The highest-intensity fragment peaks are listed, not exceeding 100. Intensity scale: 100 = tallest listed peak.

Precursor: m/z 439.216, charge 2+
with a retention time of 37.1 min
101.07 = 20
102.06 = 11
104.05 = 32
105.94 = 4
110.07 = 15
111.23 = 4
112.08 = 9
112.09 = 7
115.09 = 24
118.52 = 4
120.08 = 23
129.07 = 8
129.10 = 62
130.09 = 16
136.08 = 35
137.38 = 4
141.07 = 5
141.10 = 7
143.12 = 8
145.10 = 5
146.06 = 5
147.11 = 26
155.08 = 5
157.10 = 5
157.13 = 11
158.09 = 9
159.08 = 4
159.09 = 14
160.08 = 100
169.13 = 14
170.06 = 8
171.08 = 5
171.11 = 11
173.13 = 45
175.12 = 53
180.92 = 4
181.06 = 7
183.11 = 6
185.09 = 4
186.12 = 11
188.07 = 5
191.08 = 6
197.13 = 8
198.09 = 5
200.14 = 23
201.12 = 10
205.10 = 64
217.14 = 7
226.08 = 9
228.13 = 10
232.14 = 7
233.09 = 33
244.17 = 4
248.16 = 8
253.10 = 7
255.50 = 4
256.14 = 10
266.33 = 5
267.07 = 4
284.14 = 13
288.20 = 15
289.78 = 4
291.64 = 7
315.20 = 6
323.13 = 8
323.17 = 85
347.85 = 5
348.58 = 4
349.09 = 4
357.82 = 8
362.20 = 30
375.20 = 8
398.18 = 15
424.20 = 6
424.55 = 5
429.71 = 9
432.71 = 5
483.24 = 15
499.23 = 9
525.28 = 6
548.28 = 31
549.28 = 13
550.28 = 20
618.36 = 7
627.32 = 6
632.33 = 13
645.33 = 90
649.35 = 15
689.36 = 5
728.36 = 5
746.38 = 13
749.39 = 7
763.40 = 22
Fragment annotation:
147.11	y1
248.16	y2
362.20	y3
548.28	y4
645.33	y5
323.17	y5++
746.38	y6
233.09	b2
129.10	y1-H2O
130.09	y1-NH3
627.32	y5-H2O
205.10	a2
398.18	internal-PWN
499.23	internal-TPWN
104.05	imm M
159.09	imm W
Proposed sequence: MTPWNTK
Conf.: 0.99
Competing matches: -
Theoretical neutral mass: 876.4164 Da
Matched intensity: 38%
Bonds covered: 6 of 6
Neutral mass: 876.417 Da
Order not shown by the fragments: none

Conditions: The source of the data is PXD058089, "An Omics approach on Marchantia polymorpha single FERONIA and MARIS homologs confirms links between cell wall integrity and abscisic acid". The sample material stems from Marchantia polymorpha. Sample details: run type: fraction series; material: thallus with rhizoids; pooled conditions: Tak-1, Tak-2, Mpfer-1, Mpmri-1; extract: strong cation exchange fractionation; fraction: SCX fraction 8. Protein digestion was performed with trypsin. Acquired on Q Exactive Plus with HCD.